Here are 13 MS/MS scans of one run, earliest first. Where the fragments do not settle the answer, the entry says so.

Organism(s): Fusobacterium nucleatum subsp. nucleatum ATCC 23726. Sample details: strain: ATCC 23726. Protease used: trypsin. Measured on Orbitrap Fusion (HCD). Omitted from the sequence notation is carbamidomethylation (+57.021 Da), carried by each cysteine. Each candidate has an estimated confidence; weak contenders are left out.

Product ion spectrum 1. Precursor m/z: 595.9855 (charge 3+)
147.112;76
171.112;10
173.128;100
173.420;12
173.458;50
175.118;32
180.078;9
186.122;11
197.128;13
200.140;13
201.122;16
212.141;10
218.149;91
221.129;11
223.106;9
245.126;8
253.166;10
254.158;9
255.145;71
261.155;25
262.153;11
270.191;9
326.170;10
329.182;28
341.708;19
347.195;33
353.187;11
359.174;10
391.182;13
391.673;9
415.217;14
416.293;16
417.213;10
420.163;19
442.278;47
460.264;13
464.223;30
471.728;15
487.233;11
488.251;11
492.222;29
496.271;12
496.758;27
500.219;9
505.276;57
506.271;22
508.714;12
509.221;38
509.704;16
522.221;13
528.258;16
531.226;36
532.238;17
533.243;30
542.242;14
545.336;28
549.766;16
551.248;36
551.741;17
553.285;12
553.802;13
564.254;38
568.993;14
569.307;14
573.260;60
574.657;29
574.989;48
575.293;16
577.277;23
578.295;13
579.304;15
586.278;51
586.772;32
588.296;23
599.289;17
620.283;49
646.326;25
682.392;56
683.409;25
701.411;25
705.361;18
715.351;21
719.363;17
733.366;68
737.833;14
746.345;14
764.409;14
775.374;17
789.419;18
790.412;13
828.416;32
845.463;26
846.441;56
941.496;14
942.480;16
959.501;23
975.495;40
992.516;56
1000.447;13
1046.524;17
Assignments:
  175.118 y1
  200.140 y3-NH3++
  253.166 b2-NH3
  270.191 b2
  341.708 y5++
  416.293 y3
  545.336 y4
  682.392 y5
  733.366 b12-H2O++
  828.416 b7
  845.463 y6
  941.496 b8
Peptide call: IRPEM(+15.99)ANLYHELKR
Confidence in the match: 90%

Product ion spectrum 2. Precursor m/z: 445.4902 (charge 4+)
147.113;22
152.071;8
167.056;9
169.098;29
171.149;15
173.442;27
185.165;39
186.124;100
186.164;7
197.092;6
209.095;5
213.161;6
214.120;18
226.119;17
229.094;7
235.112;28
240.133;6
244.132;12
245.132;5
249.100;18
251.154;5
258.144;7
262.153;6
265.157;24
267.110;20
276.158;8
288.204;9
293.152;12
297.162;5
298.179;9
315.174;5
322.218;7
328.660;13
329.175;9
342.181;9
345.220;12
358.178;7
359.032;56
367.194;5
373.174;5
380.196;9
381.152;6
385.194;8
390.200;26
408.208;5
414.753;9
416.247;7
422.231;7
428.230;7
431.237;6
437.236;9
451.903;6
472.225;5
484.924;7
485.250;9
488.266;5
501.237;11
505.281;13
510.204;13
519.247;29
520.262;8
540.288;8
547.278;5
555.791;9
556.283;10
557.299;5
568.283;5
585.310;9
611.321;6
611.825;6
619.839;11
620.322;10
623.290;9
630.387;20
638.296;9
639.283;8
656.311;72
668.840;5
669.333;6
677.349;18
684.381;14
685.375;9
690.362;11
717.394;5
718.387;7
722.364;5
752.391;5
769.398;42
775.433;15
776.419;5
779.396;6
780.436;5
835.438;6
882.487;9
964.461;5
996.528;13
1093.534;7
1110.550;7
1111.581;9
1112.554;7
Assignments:
  147.113 y1
  186.124 a2
  197.092 b2-NH3
  214.120 b2
  258.144 y2-H2O
  276.158 y2
  328.660 y5++
  342.181 int(NNI)
  358.178 int(DKN)
  373.174 y3-NH3
  380.196 int(IHE)
  385.194 y6++
  390.200 y3
  451.903 y11+++
  484.924 y12+++
  501.237 y4-H2O
  510.204 int(HENE)
  519.247 y4
  547.278 y9-NH3++
  555.791 y9++
  611.321 y10-NH3++
  611.825 y10-NH3++ iso1
  619.839 y10++
  638.296 y5-H2O
  639.283 y5-NH3
  656.311 y5
  668.840 y11-NH3++
  677.349 y11++
  752.391 b13++
  769.398 y6
  882.487 y7
  996.528 y8
  1093.534 y9-NH3
  1110.550 y9
Peptide call: NVIVDKNNIIHENEK
Confidence in the match: 99%

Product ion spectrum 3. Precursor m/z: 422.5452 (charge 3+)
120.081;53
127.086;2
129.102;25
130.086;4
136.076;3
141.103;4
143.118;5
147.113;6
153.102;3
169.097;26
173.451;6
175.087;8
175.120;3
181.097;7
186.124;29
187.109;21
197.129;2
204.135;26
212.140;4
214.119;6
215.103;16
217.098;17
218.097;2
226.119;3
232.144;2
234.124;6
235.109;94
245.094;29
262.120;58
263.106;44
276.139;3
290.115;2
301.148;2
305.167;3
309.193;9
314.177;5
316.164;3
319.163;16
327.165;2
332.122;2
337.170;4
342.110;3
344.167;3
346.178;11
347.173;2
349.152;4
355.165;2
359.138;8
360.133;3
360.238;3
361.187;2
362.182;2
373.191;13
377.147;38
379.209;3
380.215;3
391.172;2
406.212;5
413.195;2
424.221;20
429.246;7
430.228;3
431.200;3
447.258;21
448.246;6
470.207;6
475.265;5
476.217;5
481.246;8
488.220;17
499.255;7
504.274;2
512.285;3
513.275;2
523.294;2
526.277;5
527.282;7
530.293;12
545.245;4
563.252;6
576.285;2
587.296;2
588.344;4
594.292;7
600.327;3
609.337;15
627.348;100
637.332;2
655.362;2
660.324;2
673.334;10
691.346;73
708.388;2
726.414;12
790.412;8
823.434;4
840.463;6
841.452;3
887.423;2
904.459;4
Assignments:
  120.081 imm. F
  129.102 y1-H2O
  130.086 y1-NH3
  147.113 y1
  186.124 y2-H2O
  187.109 a2
  204.135 y2
  215.103 b2
  301.148 y3-H2O
  314.177 y6-CH4SO++
  319.163 y3
  337.170 y6-H2O++
  344.167 int(VPM(+15.99))
  346.178 y6++
  361.187 int(FNV)
  373.191 int(PM(+15.99)K)
  377.147 int(DFN)
  429.246 y4-H2O
  430.228 y4-NH3
  447.258 y4
  476.217 b4
  488.220 int(PM(+15.99)KD)
  530.293 y5-CH4SO
  545.245 int(PM(+15.99)KDG)
  576.285 y5-H2O
  594.292 y5
  627.348 y6-CH4SO
  673.334 y6-H2O
  691.346 y6
  726.414 y7-CH4SO
  790.412 y7
  840.463 y8-CH4SO
  887.423 y8-NH3
  904.459 y8
Peptide call: VDFNVPM(+15.99)KDGK
Confidence in the match: 99%

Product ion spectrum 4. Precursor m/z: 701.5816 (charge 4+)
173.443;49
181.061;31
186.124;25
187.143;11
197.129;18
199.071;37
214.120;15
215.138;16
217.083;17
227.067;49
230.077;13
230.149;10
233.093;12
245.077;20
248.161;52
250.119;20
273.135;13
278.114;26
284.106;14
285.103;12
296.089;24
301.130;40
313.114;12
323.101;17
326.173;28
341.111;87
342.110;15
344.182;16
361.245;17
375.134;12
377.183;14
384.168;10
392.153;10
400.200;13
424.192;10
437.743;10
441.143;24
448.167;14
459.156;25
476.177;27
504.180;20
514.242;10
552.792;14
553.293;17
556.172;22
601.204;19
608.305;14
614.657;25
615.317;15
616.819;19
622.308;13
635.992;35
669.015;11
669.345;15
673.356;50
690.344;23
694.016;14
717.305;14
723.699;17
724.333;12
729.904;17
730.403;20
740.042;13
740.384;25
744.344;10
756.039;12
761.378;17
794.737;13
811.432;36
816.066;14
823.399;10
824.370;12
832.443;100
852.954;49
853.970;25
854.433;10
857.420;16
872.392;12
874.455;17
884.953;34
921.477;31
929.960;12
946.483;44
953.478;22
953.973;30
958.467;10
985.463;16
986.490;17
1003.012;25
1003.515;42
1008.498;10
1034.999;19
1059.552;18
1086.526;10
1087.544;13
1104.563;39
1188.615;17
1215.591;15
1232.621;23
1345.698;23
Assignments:
  217.083 a2
  227.067 b2-H2O
  230.149 y2-H2O
  245.077 b2
  248.161 y2
  341.111 b3-H2O
  361.245 y3
  377.183 int(YNV)
  400.200 int(VYH)
  424.192 int(M(+15.99)YI)
  437.743 y7++
  448.167 int(YHM(+15.99))
  504.180 b4-H2O
  514.242 int(NVYH)
  552.792 y9++
  553.293 y9++ iso1
  608.305 y10-NH3++
  616.819 y10++
  635.992 y15+++
  673.356 y11++
  690.344 y16+++
  729.904 y12++
  730.403 y12++ iso1
  761.378 y18+++
  811.432 y13++
  852.954 y14-CH4SO++
  884.953 y14++
  921.477 y15-CH4SO++
  953.478 y15++
  953.973 y15++ iso1
  986.490 y8-NH3
  1003.012 y16-CH4SO++
  1003.515 y8
  1034.999 y16++
  1087.544 y9-NH3
  1104.563 y9
  1215.591 y10-NH3
  1232.621 y10
  1345.698 y11
Peptide call: EDNYNVYHM(+15.99)YIIQTENRNELTK
Confidence in the match: 99%
Probable co-eluting peptide: ITELNPIADSTTK, charge 2, m/z 701.88; its peaks: b2 215.138, b3 344.182, y6 622.308, y8 832.443, y9 946.483, y11 1188.615

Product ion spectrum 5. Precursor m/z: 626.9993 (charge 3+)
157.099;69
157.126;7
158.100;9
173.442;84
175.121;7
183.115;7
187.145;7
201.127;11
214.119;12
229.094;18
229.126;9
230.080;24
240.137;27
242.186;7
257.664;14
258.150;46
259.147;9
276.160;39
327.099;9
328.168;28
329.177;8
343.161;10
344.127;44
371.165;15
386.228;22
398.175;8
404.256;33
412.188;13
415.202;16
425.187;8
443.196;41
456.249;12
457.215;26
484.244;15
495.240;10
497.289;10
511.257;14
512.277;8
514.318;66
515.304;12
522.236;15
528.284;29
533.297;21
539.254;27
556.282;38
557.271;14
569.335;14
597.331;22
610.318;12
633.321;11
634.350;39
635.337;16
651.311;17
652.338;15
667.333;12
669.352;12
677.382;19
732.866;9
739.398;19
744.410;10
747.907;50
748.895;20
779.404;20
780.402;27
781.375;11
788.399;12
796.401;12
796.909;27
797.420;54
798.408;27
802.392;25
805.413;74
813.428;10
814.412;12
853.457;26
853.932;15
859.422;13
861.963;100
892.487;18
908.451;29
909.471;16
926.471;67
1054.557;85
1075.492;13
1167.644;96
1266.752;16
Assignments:
  157.099 b2
  158.100 b2 iso1
  242.186 a3
  258.150 y2-H2O
  276.160 y2
  328.168 int(NNV)
  344.127 int(DNN)
  404.256 y3
  443.196 int(DNNV)
  533.297 y4
  634.350 y5
  739.398 y12-NH3++
  747.907 y12++
  779.404 y6-H2O
  796.909 y13-NH3++
  797.420 y6
  805.413 y13++
  853.457 y14-NH3++
  861.963 y14++
  908.451 y7-H2O
  926.471 y7
  1054.557 y8
  1167.644 y9
Peptide call: GVLDNNVIKEYTEKEK
Confidence in the match: 99%

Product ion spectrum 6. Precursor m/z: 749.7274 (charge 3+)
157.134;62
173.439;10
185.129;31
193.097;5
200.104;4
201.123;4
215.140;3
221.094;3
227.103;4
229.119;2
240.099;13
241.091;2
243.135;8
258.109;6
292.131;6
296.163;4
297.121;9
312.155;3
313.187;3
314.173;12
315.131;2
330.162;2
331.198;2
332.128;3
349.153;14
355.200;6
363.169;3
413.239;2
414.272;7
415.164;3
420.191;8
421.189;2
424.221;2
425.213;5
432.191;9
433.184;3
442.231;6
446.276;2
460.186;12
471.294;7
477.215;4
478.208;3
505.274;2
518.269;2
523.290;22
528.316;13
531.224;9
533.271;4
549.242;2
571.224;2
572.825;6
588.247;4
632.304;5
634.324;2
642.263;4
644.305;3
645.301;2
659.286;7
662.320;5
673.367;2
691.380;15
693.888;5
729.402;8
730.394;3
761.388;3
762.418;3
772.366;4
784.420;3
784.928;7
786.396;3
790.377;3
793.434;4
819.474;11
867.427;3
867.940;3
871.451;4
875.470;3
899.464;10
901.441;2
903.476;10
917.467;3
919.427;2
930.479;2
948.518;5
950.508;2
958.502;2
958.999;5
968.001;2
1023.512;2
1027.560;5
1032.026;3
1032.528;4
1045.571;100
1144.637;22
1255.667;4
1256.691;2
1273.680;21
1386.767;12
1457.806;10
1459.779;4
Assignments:
  157.134 a2
  185.129 b2
  193.097 int(GY-CO)
  200.104 int(QA)
  201.123 int(EV-CO)
  215.140 int(IE-CO)
  221.094 int(GY)
  227.103 int(PE)
  229.119 int(EV)
  240.099 int(EQ-H2O)
  243.135 int(IE)
  258.109 int(EQ)
  292.131 int(YQ)
  296.163 b3-H2O
  297.121 int(EQG-H2O)
  313.187 int(QAL)
  314.173 b3
  315.131 int(EQG)
  349.153 int(QGY)
  355.200 int(PEK)
  363.169 int(YQA)
  413.239 int(ALEV)
  414.272 y4
  420.191 int(GYQA)
  424.221 b4-H2O
  442.231 b4
  471.294 y5
  523.290 y10++
  528.316 y6
  572.825 y11++
  632.304 int(PEKYGG)
  634.324 a6
  644.305 b6-H2O
  662.320 b6
  691.380 y7
  693.888 y13++
  729.402 y14++
  772.366 b7-H2O
  784.928 y15-NH3++
  790.377 b7
  793.434 y15++
  819.474 y8
  903.476 y17++
  948.518 y9
  958.502 y18-H2O++
  958.999 y18-NH3++
  1023.512 y19-NH3++
  1027.560 y10-H2O
  1032.026 y19++
  1032.528 y19++ iso1
  1045.571 y10
  1144.637 y11
  1255.667 y12-H2O
  1273.680 y12
  1386.767 y13
  1457.806 y14
Peptide call: AIEQGYQALEVPEKYGGPGLK
Confidence in the match: 99%

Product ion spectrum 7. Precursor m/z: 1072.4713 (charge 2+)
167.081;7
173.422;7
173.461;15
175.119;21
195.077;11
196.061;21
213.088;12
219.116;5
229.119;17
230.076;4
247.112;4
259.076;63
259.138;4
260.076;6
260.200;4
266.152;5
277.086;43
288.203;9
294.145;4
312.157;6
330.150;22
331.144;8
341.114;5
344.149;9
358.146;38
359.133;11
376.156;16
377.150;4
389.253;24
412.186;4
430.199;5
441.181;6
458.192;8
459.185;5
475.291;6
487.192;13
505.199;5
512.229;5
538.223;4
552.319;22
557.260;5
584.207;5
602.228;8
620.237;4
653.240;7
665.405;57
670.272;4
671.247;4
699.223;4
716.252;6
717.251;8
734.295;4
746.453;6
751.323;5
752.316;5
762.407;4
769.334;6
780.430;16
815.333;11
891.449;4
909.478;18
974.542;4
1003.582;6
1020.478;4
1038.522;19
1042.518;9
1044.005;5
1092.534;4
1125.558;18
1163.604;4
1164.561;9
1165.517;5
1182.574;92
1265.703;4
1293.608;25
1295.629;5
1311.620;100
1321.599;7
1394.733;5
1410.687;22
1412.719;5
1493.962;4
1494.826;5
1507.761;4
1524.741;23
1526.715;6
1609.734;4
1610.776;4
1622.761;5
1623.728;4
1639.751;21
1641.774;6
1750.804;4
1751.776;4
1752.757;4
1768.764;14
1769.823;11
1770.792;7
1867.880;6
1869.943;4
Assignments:
  175.119 y1
  213.088 b2-CH4SO
  229.119 int(VE)
  247.112 int(M(+15.99)V)
  259.076 b2-H2O
  277.086 b2
  288.203 y2
  312.157 b3-CH4SO
  344.149 int(VED)
  358.146 b3-H2O
  376.156 b3
  389.253 y3
  458.192 int(VEDN)
  487.192 b4-H2O
  505.199 b4
  552.319 y4
  602.228 b5-H2O
  620.237 b5
  665.405 y5
  670.272 b6-CH4SO
  716.252 b6-H2O
  717.251 b6-NH3
  762.407 y6-H2O
  780.430 y6
  815.333 b7-H2O
  891.449 y7-H2O
  909.478 y7
  1038.522 y8
  1125.558 y9
  1164.561 y10-H2O
  1182.574 y10
  1293.608 y11-H2O
  1311.620 y11
  1410.687 y12
  1524.741 y13
  1622.761 y14-NH3
  1639.751 y14
  1750.804 y15-H2O
  1751.776 y15-NH3
  1867.880 y16
Peptide call: EM(+15.99)VEDNVEGSEEDLYTLR
Confidence in the match: 99%

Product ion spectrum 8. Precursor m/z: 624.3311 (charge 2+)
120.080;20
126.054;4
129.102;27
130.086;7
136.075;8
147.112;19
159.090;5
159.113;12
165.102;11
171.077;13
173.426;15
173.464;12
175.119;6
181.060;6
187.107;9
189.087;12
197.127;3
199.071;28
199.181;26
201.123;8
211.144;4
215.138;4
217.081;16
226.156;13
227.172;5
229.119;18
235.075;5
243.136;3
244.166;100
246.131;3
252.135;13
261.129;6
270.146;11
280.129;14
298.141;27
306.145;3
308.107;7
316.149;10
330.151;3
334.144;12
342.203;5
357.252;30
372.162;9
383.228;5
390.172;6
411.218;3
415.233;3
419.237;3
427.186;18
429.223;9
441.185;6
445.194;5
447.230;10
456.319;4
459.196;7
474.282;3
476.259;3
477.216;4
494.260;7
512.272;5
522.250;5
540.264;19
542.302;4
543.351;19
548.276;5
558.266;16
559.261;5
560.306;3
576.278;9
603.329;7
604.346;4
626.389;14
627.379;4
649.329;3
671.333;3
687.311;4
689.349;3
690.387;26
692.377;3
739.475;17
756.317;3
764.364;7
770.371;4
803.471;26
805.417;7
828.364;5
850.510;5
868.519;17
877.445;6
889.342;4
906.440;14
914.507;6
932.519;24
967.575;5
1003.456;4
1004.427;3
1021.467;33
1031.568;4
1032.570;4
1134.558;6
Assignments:
  129.102 y1-H2O
  130.086 y1-NH3
  147.112 y1
  189.087 a2
  199.071 b2-H2O
  217.081 b2
  226.156 y2-H2O
  244.166 y2
  298.141 b3-H2O
  316.149 b3
  334.144 int(M(+15.99)SV)
  342.203 int(VEL)
  357.252 y3
  372.162 int(ELM(+15.99)-H2O)
  390.172 int(ELM(+15.99))
  427.186 b4-H2O
  445.194 b4
  447.230 int(LM(+15.99)SV)
  456.319 y4
  540.264 b5-H2O
  543.351 y5
  626.389 y6-CH4SO
  687.311 b6-H2O
  690.387 y6
  739.475 y7-CH4SO
  803.471 y7
  868.519 y8-CH4SO
  914.507 y8-H2O
  932.519 y8
  1031.568 y9
  1032.570 y9 iso1
Peptide call: ESVELM(+15.99)SVLPK
Confidence in the match: 99%

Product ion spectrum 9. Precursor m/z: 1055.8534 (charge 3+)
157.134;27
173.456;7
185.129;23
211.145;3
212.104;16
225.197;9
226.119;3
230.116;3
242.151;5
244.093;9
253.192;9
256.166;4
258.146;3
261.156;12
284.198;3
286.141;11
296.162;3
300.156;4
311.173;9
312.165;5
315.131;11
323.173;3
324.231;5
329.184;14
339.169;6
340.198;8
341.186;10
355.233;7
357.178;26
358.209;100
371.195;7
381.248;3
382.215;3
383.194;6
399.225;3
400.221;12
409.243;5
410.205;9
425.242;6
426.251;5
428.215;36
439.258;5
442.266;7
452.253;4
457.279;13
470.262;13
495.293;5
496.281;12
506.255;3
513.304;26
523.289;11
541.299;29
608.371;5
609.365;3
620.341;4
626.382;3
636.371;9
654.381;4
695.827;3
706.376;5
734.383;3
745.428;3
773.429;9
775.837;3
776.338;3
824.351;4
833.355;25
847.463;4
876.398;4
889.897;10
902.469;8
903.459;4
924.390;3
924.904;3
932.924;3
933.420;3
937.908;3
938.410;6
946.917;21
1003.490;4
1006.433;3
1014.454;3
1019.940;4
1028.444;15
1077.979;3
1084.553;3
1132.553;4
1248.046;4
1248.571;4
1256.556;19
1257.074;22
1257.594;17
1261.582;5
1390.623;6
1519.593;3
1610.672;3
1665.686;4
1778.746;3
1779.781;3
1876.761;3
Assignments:
  157.134 a2
  185.129 b2
  244.093 int(ADG)
  256.166 b3
  261.156 y2
  284.198 int(GII)
  286.141 int(DGI)
  296.162 int(PPT)
  300.156 int(IAD)
  311.173 int(VPN)
  324.231 int(IIP)
  329.184 int(TIN)
  340.198 y3-H2O
  341.186 y3-NH3
  357.178 int(IADG)
  358.209 y3
  371.195 b4
  381.248 int(GIIP)
  399.225 int(DGII)
  400.221 a5
  409.243 int(IPPT)
  410.205 b5-H2O
  428.215 b5
  442.266 int(TINL)
  457.279 y4
  513.304 a6
  523.289 b6-H2O
  541.299 b6
  620.341 y5
  636.371 b7-H2O
  654.381 b7
  734.383 y6
  847.463 y7
Peptide call: AIADGIIPPTINLHETEEECDLNYVPNK
Confidence in the match: 90%

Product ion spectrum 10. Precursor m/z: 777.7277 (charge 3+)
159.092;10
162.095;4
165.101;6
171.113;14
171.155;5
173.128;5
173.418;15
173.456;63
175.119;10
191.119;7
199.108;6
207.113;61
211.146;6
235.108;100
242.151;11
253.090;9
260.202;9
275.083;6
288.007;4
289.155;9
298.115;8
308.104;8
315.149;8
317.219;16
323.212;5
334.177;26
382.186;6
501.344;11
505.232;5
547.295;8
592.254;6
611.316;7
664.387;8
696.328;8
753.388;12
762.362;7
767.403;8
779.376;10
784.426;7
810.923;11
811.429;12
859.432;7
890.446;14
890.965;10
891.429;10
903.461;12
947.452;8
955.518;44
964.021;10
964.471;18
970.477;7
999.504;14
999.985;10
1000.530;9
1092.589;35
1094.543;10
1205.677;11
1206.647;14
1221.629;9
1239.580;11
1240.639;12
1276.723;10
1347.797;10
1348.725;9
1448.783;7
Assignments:
  171.113 int(AV)
  207.113 a2
  235.108 b2
  242.151 int(AVA)
  275.083 int(CN)
  317.219 y3
  334.177 b3
  501.344 y5
  890.446 y17++
  955.518 y9
  999.504 y19++
  1092.589 y10
  1205.677 y11
  1239.580 b12
  1276.723 y12
  1448.783 y14
Peptide call: YAVAFCNGTAALHGAYYALGLK
Confidence in the match: 90%

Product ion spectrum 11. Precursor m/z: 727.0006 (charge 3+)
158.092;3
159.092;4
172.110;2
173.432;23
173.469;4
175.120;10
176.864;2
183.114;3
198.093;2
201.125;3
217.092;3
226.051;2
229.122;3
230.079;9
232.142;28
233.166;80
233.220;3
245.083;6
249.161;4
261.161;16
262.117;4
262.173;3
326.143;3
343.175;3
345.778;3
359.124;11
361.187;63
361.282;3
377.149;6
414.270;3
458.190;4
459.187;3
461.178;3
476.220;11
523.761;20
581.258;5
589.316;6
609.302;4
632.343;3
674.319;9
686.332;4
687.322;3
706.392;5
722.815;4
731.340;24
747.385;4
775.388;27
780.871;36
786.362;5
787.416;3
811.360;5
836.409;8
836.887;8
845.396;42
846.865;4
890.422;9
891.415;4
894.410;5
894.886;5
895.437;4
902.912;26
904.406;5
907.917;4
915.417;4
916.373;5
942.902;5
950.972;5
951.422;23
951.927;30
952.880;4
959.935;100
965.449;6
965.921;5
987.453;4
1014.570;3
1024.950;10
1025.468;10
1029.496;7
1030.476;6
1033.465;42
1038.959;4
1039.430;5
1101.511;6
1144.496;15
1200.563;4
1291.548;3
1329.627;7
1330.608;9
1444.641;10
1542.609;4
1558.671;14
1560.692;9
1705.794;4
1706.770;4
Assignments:
  158.092 y1-NH3
  159.092 imm. W
  175.120 y1
  201.125 int(EV-CO)
  229.122 int(EV)
  230.079 int(ND)
  232.142 y2
  233.166 a2
  261.161 b2
  343.175 y3-H2O
  359.124 int(NDE)
  361.187 y3
  377.149 int(FND)
  458.190 int(NDEV)
  459.187 y4-NH3
  476.220 y4
  523.761 y8++
  581.258 y9++
  674.319 y10++
  722.815 y11-NH3++
  731.340 y11++
  775.388 y6
  780.871 y12++
  836.887 y13-NH3++
  845.396 y13++
  890.422 y7
  894.410 y14-NH3++
  902.912 y14++
  951.422 y15-NH3++
  951.927 y15-NH3++ iso1
  959.935 y15++
  965.449 b15-H2O++
  965.921 b15-NH3++
  1024.950 y16-NH3++
  1029.496 y8-NH3
  1033.465 y16++
  1144.496 y9-NH3
  1329.627 y10-H2O
  1330.608 y10-NH3
  1444.641 y11-NH3
  1560.692 y12
Peptide call: LFNDEVNWDRDWLDEGR
Confidence in the match: 99%

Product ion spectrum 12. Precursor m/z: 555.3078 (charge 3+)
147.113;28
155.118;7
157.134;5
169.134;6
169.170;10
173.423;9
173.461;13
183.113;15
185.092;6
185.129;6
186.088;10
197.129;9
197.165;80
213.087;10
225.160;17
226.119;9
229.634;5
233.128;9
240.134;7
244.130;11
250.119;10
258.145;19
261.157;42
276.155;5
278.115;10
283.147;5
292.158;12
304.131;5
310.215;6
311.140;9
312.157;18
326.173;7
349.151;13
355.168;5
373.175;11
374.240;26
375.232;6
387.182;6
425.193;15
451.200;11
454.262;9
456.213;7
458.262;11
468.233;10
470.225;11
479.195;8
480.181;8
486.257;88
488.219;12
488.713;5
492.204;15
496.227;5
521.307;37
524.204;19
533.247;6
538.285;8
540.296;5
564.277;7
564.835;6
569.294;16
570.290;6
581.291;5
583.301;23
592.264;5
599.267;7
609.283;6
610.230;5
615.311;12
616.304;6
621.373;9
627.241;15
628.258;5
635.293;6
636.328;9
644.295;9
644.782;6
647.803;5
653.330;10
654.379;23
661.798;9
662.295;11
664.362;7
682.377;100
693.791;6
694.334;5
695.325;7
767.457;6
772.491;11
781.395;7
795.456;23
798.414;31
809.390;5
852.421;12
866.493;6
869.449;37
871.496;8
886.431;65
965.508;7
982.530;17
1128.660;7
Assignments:
  147.113 y1
  157.134 int(LA-CO)
  169.134 int(PV-CO)
  185.129 int(LA)
  186.088 int(AN)
  197.129 int(PV)
  240.134 b2-H2O
  244.130 y2-NH3
  250.119 int(NY-CO)
  258.145 b2
  261.157 y2
  278.115 int(NY)
  292.158 b5++
  310.215 int(IPV)
  311.140 int(YF)
  326.173 int(DIP)
  349.151 int(ANY)
  355.168 b3-H2O
  373.175 b3
  374.240 y3
  458.262 a4
  486.257 b4
  521.307 y4
  583.301 b5
  654.379 a6
  664.362 b6-H2O
  682.377 b6
  781.395 y6-NH3
  795.456 b7
  798.414 y6
  852.421 y7-NH3
  866.493 b8
  869.449 y7
  965.508 y8-NH3
  982.530 y8
Peptide call: KEDIPVLANYFLNK
Confidence in the match: 99%

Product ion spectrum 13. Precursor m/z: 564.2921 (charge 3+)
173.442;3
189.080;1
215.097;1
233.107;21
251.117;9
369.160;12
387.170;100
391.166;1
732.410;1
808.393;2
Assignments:
  732.410 y6
Peptide call: AVCLNSATAAMELALR
Confidence in the match: 60%
Alternatives: other [40%]